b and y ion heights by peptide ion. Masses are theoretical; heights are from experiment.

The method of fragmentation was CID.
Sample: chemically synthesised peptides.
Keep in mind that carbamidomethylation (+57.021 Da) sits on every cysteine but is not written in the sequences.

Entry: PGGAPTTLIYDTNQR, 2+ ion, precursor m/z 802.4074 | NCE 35
283.1401 190 b4
303.1775 10 y2
380.1928 20 b5
417.2205 40 y3
481.2405 40 b6
518.2681 629 y4
582.2882 40 b7
633.2951 260 y5
661.3409 240 y11++
695.3723 160 b8
696.8595 40 y12++
753.8810 20 y14++
796.3584 420 y6
808.4564 40 b9
909.4424 619 y7
971.5197 110 b10
1022.5266 300 y8
1086.5466 320 b11
1123.5742 200 y9
1187.5942 10 b12
1224.6219 70 y10
1301.6372 20 b13
1321.6747 999 y11
1392.7118 20 y12
1429.6958 20 b14
1449.7333 30 y13
1506.7546 10 y14

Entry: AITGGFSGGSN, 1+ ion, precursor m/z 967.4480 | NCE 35
334.1357 30 y4
421.1678 160 y5
547.2875 240 b6
568.2361 110 y6
625.2576 150 y7
634.3195 270 b7
682.2791 430 y8
691.3409 140 b8
748.3624 310 b9
783.3268 999 y9
835.3945 869 b10
896.4108 30 y10

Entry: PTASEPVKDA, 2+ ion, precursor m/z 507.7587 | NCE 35
199.1077 150 b2
205.0819 80 y2
270.1448 60 b3
333.1768 230 y3
357.1768 60 b4
405.7214 20 b8++
408.7085 10 y8++
432.2453 70 y4
459.2324 30 y9++
463.2349 999 b9++
486.2195 470 b5
529.2980 549 y5
583.2722 20 b6
658.3406 80 y6
682.3406 320 b7
745.3727 250 y7
810.4356 210 b8
816.4098 569 y8
917.4575 190 y9
925.4625 20 b9

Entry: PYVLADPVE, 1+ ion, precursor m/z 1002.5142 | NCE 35
344.1816 30 y3
360.1918 100 b3
459.2086 50 y4
473.2758 80 b4
530.2457 10 y5
544.3130 120 b5
643.3297 50 y6
659.3399 999 b6
742.3981 50 y7
756.3926 20 b7
855.4611 290 b8

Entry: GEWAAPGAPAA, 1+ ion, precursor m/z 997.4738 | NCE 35
483.2562 619 y6
515.2249 50 b5
554.2933 100 y7
625.3304 10 y8
669.2991 30 b7
740.3362 999 b8
811.4097 10 y9
837.3890 20 b9
908.4261 90 b10

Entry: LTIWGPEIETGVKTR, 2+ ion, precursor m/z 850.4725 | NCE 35
276.1666 20 y2
328.2231 20 b3
395.7245 10 y7++
404.2616 80 y3
452.2665 20 y8++
503.3300 10 y4
514.3024 100 b4
560.3515 70 y5
565.3142 170 y10++
571.3239 100 b5
593.8250 290 y11++
661.3992 210 y6
686.8646 869 y12++
712.8928 30 b13++
743.4066 470 y13++
763.4167 20 b14++
790.4418 270 y7
793.9305 130 y14++
797.4192 20 b7
903.5258 160 y8
910.5033 150 b8
1032.5684 50 y9
1039.5459 30 b9
1129.6212 769 y10
1186.6426 999 y11
1197.6150 20 b11
1296.6835 20 b12
1372.7219 230 y12
1424.7784 40 b13
1485.8060 20 y13
1525.8260 20 b14

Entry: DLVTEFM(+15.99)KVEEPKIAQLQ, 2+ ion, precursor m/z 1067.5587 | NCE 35
459.2562 51 y4
540.2757 77 b9++
558.2770 26 b5
572.3402 51 y5
700.4352 51 y6
705.3454 77 b6
781.8922 51 b13++
788.9238 102 y13++
797.4880 999 y7
838.4342 77 b14++
852.3808 102 b7
853.4451 51 y14++
873.9528 26 b15++
903.9689 179 y15++
926.5306 282 y8
937.9821 128 b16++
953.5032 128 y16++
980.4758 154 b8
994.5241 282 b17++
1010.0452 410 y17++
1055.5731 179 y9
1079.5442 230 b9
1154.6416 307 y10
1208.5868 384 b10
1282.7366 230 y11
1337.6294 819 b11
1429.7720 102 y12
1562.7771 77 b13
1576.8403 77 y13
1675.8611 102 b14
1746.8982 102 b15
1806.9307 26 y15

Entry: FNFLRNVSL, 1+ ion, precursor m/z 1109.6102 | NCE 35
409.1870 260 b3
432.2453 10 y4
522.2711 100 b4
588.3464 190 y5
678.3722 999 b5
701.4304 140 y6
792.4152 749 b6
848.4988 260 y7
891.4835 330 b7
962.5418 130 y8
978.5156 649 b8

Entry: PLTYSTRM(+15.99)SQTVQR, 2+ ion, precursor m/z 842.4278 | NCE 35
303.1775 174 y2
312.1918 130 b3
402.2459 130 y3
410.2216 87 b7++
433.2134 87 y7++
475.2551 130 b4
503.2936 174 y4
511.2640 87 y8++
562.2871 174 b5
591.2846 217 b10++
605.3038 130 y10++
631.3522 304 y5
641.8085 217 b11++
686.8355 87 y11++
691.3427 43 b12++
718.3842 608 y6
737.3594 174 y12++
755.3719 217 b13++
793.9014 565 y13++
819.4359 999 b7
865.4196 348 y7
966.4713 174 b8
1053.5034 87 b9
1181.5619 217 b10
1282.6096 130 b11
1381.6780 348 b12
1509.7366 608 b13

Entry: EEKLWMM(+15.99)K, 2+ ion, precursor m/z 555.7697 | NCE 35
425.1887 250 y3
426.7271 749 y6++
482.7170 999 b7++
491.2484 749 y7++
611.2680 999 y4
724.3521 500 y5